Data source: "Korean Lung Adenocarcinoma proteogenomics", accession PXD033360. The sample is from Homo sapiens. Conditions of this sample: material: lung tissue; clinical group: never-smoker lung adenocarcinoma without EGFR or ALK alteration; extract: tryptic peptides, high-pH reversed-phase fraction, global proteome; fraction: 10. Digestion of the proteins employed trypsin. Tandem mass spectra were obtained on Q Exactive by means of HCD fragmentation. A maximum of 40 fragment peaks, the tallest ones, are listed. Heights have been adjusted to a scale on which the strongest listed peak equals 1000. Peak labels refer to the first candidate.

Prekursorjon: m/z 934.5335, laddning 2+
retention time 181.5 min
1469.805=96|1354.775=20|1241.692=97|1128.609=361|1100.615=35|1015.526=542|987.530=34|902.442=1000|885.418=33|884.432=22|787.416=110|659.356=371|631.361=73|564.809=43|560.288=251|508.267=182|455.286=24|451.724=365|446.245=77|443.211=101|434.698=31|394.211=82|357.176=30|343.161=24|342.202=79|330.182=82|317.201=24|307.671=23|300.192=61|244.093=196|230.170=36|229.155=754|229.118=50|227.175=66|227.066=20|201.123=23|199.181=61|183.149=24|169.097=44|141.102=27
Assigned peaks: [(229.16, "y2 +PL"), (300.19, "y3 +A"), (317.20, "b1 +[TMT6plex]-S"), (446.25, "b2 +E"), (560.29, "b3 +N"), (659.36, "b4 +V"), (787.42, "b5 +Q"), (902.44, "b6 +D"), (1015.53, "b7 +L"), (1128.61, "b8 +L"), (1241.69, "b9 +L"), (1354.78, "b10 +L"), (1469.81, "b11 +D"), (884.43, "b6-H2O"), (885.42, "b6-NH3"), (631.36, "a4"), (987.53, "a7"), (1100.62, "a8"), (141.10, "AP-CO internal"), (169.10, "AP internal"), (199.18, "LL-CO internal"), (201.12, "DL-CO internal"), (227.18, "LL internal"), (229.12, "DL internal"), (244.09, "EN internal"), (342.20, "DLL internal"), (343.16, "ENV internal"), (357.18, "QDL internal"), (455.29, "DLLL internal"), (230.17, "tag ion")]
Peptide: [TMT6plex]-SENVQDLLLLDVAPL (confidence 0.99)
Modified residues: a TMT 6/10/11-plex tag on the N-terminus
Chemical formula: C81[13C]4H143N18[15N]O27
Monoisotopic mass: 1867.0505 Da
Matched intensity: 83%
Neutral mass: 1867.052 Da
Peptide ends: one end was not made by the enzyme